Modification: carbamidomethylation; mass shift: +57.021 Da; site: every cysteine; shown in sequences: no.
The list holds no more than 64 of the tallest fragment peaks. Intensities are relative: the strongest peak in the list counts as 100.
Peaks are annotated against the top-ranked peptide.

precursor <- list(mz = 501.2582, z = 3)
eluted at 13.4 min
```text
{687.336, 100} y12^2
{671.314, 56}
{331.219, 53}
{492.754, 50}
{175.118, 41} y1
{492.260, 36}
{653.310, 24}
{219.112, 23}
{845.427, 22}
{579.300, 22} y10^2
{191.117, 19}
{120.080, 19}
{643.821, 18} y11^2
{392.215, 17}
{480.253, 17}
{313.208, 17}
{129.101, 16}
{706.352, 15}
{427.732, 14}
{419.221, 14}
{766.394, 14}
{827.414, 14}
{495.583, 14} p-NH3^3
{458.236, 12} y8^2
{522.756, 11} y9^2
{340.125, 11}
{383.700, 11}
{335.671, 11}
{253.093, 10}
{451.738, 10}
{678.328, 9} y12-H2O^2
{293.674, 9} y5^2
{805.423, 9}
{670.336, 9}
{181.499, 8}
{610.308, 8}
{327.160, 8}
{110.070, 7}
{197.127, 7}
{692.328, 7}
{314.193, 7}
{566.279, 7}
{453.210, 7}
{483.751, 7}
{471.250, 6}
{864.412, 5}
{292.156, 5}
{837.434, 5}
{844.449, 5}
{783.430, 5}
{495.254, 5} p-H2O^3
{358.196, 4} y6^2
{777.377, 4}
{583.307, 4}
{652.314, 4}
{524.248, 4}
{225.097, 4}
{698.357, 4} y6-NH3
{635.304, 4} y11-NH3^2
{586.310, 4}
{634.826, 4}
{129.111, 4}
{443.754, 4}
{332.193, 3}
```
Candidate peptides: {"KSELEAEESRPAR": 0.99}
Molecular formula: C61H104N20O24 | Precursor mass error: -0.3 ppm | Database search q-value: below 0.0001 | Protein: Adaptin c-terminal domain-containing protein (TGME49_272600, S8F1V8) | Species: Toxoplasma gondii | Measured neutral mass: 1500.753 Da | Stretches of unproven order: A6-E7, S9-A12
Another precursor seems to contribute: FALSHDRR, 2+, precursor 501.27. Ions: b2 219.112, y2 331.219, y4 583.307, y5 670.336, b6 671.314, b7 827.414

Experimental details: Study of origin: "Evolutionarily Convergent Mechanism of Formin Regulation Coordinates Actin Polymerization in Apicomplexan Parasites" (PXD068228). Species sampled: Toxoplasma gondii ME49. Experimental condition: strain: ME49; extract: in-gel tryptic digest. Protease used: trypsin. Spectrometer: Orbitrap Eclipse.